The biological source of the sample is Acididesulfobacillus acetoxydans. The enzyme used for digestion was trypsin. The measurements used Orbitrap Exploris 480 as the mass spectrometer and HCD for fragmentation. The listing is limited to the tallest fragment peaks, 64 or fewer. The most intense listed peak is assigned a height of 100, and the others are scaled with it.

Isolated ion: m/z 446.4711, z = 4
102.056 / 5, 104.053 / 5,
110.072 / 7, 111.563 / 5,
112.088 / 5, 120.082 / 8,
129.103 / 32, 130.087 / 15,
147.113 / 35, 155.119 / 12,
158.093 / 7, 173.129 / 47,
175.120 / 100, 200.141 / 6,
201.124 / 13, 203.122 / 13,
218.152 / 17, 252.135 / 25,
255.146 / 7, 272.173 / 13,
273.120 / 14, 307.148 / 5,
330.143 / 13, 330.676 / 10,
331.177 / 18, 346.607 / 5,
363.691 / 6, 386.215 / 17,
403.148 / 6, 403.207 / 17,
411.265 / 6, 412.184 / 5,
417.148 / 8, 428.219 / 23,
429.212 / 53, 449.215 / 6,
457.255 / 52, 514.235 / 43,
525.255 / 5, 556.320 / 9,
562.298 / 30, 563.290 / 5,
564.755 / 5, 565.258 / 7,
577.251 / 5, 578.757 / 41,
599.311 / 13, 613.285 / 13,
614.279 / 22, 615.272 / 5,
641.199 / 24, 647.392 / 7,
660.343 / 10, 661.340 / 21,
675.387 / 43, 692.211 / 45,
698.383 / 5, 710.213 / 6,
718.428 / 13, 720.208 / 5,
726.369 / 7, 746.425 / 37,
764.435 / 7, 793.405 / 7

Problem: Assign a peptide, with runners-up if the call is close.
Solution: FRDGHIEGDEAVANPR
Conf.: 99%
Runners-up: -

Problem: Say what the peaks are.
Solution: 175.120 y(1) | 272.173 y(2) | 386.215 y(3) | 457.255 y(4) | 556.320 y(5) | 613.285 b(5) | 307.148 b(5)²⁺ | 726.369 b(6) | 363.691 b(6)²⁺ | 514.235 b(9)²⁺ | 578.757 b(10)²⁺ | 614.279 b(11)²⁺ | 158.093 y(1)-NH3 | 255.146 y(2)-NH3 | 102.056 imm. E | 110.072 imm. H | 112.088 imm. R-NH3 | 120.082 imm. F
Looks chimeric with: RYEILAK [z=2] - 147.113 y(1) | 218.152 y(2) | 449.215 b(3) | 562.298 b(4) | 675.387 b(5) | 746.425 b(6)